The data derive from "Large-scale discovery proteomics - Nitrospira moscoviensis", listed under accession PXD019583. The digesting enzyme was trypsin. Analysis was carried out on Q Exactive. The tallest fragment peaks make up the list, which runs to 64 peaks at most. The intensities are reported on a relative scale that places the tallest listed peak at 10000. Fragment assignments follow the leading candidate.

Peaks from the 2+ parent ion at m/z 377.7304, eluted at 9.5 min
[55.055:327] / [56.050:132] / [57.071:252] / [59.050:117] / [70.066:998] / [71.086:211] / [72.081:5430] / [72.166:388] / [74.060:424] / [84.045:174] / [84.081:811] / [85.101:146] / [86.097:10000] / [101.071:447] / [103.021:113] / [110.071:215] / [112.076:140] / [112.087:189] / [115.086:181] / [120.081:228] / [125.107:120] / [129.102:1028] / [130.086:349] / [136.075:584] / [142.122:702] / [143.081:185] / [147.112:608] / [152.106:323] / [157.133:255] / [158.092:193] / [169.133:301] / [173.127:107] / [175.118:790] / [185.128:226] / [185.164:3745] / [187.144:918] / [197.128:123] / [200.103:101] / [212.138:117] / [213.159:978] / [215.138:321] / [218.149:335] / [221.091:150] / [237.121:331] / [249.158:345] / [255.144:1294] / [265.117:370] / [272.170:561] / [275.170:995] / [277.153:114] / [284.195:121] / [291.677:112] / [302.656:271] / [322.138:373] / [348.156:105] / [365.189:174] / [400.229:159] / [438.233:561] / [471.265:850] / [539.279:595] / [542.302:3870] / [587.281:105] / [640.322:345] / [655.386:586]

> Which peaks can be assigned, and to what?
175.118 -> y1 +R; 272.170 -> y2 +P; 400.229 -> y3 +Q; 471.265 -> y4 +A; 542.302 -> y5 +A; 655.386 -> y6 +L; 213.159 -> b2 +VL; 284.195 -> b3 +A; 158.092 -> y1-NH3; 255.144 -> y2-NH3; 185.164 -> a2; 115.086 -> AA-CO internal; 143.081 -> AA internal; 157.133 -> LA-CO internal; 185.128 -> LA internal; 200.103 -> AQ internal; 70.066 -> P immonium; 72.081 -> V immonium; 84.045 -> Q-NH3 immonium; 86.097 -> L/I immonium; 101.071 -> Q immonium; 112.087 -> R-NH3 immonium

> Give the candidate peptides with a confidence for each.
VLAAQPR (0.99)